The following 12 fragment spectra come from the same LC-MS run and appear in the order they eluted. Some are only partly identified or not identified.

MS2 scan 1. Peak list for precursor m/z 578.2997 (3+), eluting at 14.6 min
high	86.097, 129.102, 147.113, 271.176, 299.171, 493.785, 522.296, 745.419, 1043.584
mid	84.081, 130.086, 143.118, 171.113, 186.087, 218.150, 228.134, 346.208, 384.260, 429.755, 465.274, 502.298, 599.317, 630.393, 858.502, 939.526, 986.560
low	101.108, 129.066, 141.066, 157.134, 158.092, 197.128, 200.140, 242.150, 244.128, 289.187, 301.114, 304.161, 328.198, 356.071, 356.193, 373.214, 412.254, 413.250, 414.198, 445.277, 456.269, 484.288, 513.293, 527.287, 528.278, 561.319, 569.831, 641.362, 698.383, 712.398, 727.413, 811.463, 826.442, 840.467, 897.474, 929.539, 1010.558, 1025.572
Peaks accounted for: nothing assigned
Best candidate: no confident match
Several fragments fit a peptide of similar m/z: IGGAIDKGVGAAK, 2+, precursor 578.84. Ions: y1 147.113, b2 171.113, y2 218.150, b3 228.134, y3 289.187, b4 299.171, y4 346.208, b5 412.254, y5 445.277, y6 502.298, y7 630.393, b8 712.398, y8 745.419, b9 811.463, y9 858.502, y10 929.539, b11 939.526, y11 986.560, b12 1010.558, y12 1043.584

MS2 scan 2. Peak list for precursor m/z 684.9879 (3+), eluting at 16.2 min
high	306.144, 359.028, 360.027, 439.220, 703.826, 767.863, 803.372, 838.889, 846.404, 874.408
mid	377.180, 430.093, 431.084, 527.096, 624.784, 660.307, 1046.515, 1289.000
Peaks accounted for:
ion	m/z
y15^2	703.826
y19^2	874.408
b19^2	838.889
b18^2	803.372
b3	306.144
y8^2	439.220
y16^2	767.863
b4	377.180
y14^2	660.307
y13^2	624.784
Best candidate: AAYAAAQSAGGAADGDRTAMAR, probability 90%
Formula: C82H133N29O31S
Precursor mass error: -1.2 ppm
From protein: Transcription elongation factor GreB (greB, A0A0H3C8P2)

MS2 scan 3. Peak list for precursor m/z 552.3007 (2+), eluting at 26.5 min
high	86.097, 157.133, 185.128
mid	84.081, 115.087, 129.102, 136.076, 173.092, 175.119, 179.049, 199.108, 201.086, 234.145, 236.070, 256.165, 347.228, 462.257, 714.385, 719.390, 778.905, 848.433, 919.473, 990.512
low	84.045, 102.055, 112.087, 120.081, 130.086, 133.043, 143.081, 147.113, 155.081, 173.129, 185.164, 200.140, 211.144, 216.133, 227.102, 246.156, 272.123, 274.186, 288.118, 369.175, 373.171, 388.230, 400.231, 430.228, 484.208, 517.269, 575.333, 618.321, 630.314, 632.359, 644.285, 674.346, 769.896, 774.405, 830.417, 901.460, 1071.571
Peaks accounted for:
ion	m/z
imm. L/I	86.097
b2	185.128
a2	157.133
y7	719.390
y9	919.473
y1-H2O	129.102
y10	990.512
y8	848.433
imm. K-NH3	84.081
AE-CO internal	173.092
y3	347.228
AE internal	201.086
y4	462.257
b3	256.165
y2	234.145
AA-CO internal	115.087
SGLD internal	373.171
y6	632.359
y1	147.113
imm. E	102.055
AA internal	143.081
y9-H2O	901.460
y2-H2O	216.133
y8-H2O	830.417
AAE internal	272.123
y1-NH3	130.086
y5	575.333
imm. E-H2O	84.045
AES internal	288.118
Best candidate: IAAESGLDLSK, probability 99%
Formula: C47H82N12O18
Precursor mass error: -0.1 ppm
From protein: Dihydrolipoyllysine-residue succinyltransferase component of 2-oxoglutarate dehydrogenase complex (sucB, A0A0H3C529)

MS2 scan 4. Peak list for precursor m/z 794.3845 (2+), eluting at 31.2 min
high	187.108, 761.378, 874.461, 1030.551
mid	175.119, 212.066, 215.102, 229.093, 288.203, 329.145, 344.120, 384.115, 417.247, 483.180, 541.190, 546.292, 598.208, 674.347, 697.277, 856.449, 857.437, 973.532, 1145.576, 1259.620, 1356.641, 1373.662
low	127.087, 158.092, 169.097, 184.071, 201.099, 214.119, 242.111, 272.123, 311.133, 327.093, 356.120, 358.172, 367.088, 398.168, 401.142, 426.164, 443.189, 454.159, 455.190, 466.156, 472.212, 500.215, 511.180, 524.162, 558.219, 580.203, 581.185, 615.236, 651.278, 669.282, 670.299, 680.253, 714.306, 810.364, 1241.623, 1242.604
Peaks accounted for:
ion	m/z
y7	874.461
y6	761.378
a2	187.108
y9	1030.551
y10	1145.576
b2	215.102
y2	288.203
y1	175.119
NN internal	229.093
y11	1259.620
y8	973.532
y5	674.347
NND internal	344.120
b6-NH3	598.208
y4	546.292
y3	417.247
b7-NH3	697.277
y12	1373.662
b3	329.145
y12-NH3	1356.641
y7-H2O	856.449
y7-NH3	857.437
b5-NH3	541.190
NNDG internal	401.142
b4	443.189
b5	558.219
b8-NH3	810.364
b7	714.306
NN-CO internal	201.099
VN internal	214.119
y11-NH3	1242.604
b6	615.236
DGV internal	272.123
b3-H2O	311.133
b4-NH3	426.164
y1-NH3	158.092
Best candidate: DVNNDGVLSQEELR, probability 99%
Formula: C64H106N20O27
Precursor mass error: +0.5 ppm
From protein: EF hand domain protein (CCNA_02838, A0A0H3CBK9)

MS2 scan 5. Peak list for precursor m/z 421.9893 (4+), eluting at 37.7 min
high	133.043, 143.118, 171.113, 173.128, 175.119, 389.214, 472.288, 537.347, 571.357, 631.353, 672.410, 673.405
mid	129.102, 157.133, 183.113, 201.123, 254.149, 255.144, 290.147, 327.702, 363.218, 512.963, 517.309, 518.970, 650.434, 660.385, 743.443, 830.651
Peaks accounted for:
ion	m/z
y1	175.119
y5	631.353
y3	389.214
imm. C(cam)	133.043
y4	517.309
y2	290.147
Best candidate: MGLRPILC[Carbamidomethyl]INKVDR, probability 90%
Formula: C72H129N23O19S2
Precursor mass error: +0.3 ppm
From protein: Large ribosomal subunit assembly factor BipA (bipA, A0A0H3C6J8)

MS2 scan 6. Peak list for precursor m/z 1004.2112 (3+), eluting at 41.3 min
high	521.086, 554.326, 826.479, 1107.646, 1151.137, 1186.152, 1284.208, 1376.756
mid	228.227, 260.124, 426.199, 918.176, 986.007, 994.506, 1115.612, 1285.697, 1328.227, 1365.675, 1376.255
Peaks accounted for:
ion	m/z
y10	1107.646
y7	826.479
y24^2	1284.208
y26^2 isotope	1376.756
y22^2	1186.152
y10^2	554.326
y26^2	1376.255
b3	260.124
b5-H2O	426.199
Best candidate: TGTPSPVAATEPVRDEPVVPAIPETPVRK, probability 60% or something unlisted, probability 40%

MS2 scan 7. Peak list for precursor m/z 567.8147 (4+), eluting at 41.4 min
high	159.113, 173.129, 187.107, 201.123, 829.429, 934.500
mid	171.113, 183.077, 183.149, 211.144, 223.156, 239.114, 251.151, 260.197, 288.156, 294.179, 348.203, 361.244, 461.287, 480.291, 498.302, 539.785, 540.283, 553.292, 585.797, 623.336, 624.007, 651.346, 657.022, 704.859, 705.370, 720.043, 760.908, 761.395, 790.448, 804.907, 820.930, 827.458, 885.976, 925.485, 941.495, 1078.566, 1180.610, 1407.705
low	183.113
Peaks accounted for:
ion	m/z
SV-CO internal	159.113
a2	173.129
SV internal	187.107
b2	201.123
y14^2	829.429
y16^2	934.500
y8	941.495
PL-CO internal	183.149
PLH internal	348.203
y14^3	553.292
y16^3	623.336
y13^2	760.908
b5	498.302
y17^3	657.022
LH internal	251.151
y9	1078.566
y3	361.244
y7	827.458
y12	1407.705
SVT internal	288.156
y9^2 isotope	540.283
y2	260.197
y9^2	539.785
y14-NH3^2	820.930
LH-CO internal	223.156
PL internal	211.144
b16^2	885.976
y16-H2O^2	925.485
y4-H2O	480.291
PLHI internal	461.287
TH internal	239.114
b2-H2O	183.113
Best candidate: ISVTPLHIDLTHNETVHTLK, probability 99%
Formula: C101H166N28O31
Precursor mass error: +1.0 ppm
From protein: 5'-nucleotidase SurE (surE, B8GX52)

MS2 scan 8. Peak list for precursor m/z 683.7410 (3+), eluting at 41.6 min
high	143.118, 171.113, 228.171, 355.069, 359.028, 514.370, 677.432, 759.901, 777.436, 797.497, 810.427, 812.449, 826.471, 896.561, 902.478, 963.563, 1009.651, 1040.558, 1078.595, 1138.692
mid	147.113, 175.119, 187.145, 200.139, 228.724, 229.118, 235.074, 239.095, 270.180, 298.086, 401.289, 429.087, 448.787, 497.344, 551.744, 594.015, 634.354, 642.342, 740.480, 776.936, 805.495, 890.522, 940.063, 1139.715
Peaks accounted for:
ion	m/z
y7	797.497
y8	896.561
b10	1040.558
b8	812.449
VK internal	228.171
b2	171.113
y15^2	826.471
y14^2 isotope	777.436
y9	1009.651
y10	1138.692
a2	143.118
y16^2	890.522
y14^2	776.936
b5	497.344
y1	147.113
y8^2	448.787
y6	740.480
b3	270.180
EV internal	229.118
y16^3	594.015
Best candidate: GIVKVGEEVEIVGIRPVQK, probability 99%
Formula: C92H161N25O27
Precursor mass error: +0.9 ppm
From protein: Elongation factor Tu (tufA, Q99QM0)

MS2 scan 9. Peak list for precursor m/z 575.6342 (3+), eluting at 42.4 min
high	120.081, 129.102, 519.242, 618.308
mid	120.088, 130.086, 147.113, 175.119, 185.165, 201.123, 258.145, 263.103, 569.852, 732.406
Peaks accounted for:
ion	m/z
imm. F	120.081
y6	618.308
y1-H2O	129.102
y5	519.242
b7	732.406
y1-NH3	130.086
y1	147.113
y2-H2O	258.145
FD internal	263.103
Best candidate: FKQVSAAFDIVGDAEK, probability 90%
Formula: C78H121N19O25
Precursor mass error: +1.5 ppm
From protein: DnaJ-class molecular chaperone (CCNA_02860, A0A0H3CBN0)

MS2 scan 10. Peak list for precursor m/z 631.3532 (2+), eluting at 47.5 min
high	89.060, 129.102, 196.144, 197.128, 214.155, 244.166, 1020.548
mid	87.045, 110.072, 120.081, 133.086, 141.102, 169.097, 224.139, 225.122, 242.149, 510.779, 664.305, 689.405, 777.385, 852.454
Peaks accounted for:
ion	m/z
a2	214.155
y9	1020.548
y2	244.166
y1-H2O	129.102
imm. F	120.081
y9^2	510.779
PAYFGQ internal	664.305
PA internal	169.097
y6	689.405
b2	242.149
b2-H2O	224.139
y7	852.454
b7	777.385
b2-NH3	225.122
PA-CO internal	141.102
Best candidate: QLPAYFGQLPK, probability 99%
Formula: C61H92N14O15
Precursor mass error: +4.1 ppm
From protein: Conserved hypothetical cytosolic protein (CCNA_01139, A0A0H3C6K4)

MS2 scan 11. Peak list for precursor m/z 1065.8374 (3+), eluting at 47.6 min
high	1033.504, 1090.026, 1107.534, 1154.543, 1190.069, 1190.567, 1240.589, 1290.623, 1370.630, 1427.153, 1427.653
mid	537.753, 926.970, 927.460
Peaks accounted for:
ion	m/z
y21^2	1240.589
y24^2 isotope	1427.653
y20^2 isotope	1190.567
y11-NH3	1290.623
y9	1107.534
y18^2	1090.026
y24^2	1427.153
y20^2	1190.069
y19^2	1154.543
y15^2	926.970
Best candidate: TLQNC[Carbamidomethyl]VTAENPDRYPESITADEFLQQR, probability 90%
Formula: C135H211N39O49S
Precursor mass error: -1.1 ppm
From protein: 2-oxoglutarate-dependent ethylene/succinate-forming enzyme (CCNA_00200, A0A0H3C4P2)

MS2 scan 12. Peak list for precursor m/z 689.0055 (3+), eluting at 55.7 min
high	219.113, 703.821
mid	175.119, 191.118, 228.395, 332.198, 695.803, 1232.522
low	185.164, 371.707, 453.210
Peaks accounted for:
ion	m/z
y11^2	703.821
b2	219.113
y1	175.119
b3	332.198
a2	191.118
y3	453.210
Best candidate: AFIVIDPPFERPDDYDR, probability 90%
Formula: C95H137N23O29
Precursor mass error: -0.3 ppm
From protein: Ribosomal RNA large subunit methyltransferase J (rlmJ, A0A0H3C6L3)

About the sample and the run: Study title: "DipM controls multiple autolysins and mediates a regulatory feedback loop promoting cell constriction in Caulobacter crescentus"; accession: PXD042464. In terms of species, the sample is from Caulobacter vibrioides. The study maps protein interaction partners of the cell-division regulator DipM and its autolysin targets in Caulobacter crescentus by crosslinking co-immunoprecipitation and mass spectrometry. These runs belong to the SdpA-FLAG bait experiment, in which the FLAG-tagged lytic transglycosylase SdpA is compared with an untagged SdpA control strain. Conditions of this sample: strain: NA1000 derivative; material: cells; extract: anti-FLAG co-immunoprecipitation after formaldehyde crosslinking. The proteins underwent trypsin digestion. Spectra were recorded on Q Exactive Plus using HCD fragmentation.